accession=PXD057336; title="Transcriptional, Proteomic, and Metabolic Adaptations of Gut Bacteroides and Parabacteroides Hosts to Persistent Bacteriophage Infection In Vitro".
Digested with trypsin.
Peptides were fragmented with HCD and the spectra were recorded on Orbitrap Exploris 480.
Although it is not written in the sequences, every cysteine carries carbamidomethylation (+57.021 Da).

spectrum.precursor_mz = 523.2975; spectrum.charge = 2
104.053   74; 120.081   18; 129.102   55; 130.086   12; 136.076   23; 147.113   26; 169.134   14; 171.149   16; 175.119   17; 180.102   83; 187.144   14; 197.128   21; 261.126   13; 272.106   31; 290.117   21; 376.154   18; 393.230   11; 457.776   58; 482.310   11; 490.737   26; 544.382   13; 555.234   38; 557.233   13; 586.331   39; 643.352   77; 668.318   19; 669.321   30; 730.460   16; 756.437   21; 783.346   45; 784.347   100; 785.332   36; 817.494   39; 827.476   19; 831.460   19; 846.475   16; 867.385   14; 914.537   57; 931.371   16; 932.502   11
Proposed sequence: MPSWGVLKK
Reliability: 75%
Alternative assignments: MPSWGVIKK (25%)
Leucine and isoleucine cannot be told apart here.
Peak assignments (first sequence):
| m/z | ion |
|---|---|
| 104.053 | immonium M |
| 457.776 | y_8^2 |
| 914.537 | y_8 |
| 129.102 | y_1-H2O |
| 817.494 | y_7 |
| 147.113 | y_1 |
| 730.460 | y_6 |
| 544.382 | y_5 |
| 130.086 | y_1-NH3 |
Another precursor seems to contribute: LM(ox)DIGCYR, 2+, precursor 522.24. Ions: y_1 175.119, b_2 261.126, b_3 376.154, y_4 555.234, y_5 668.318, y_6 783.346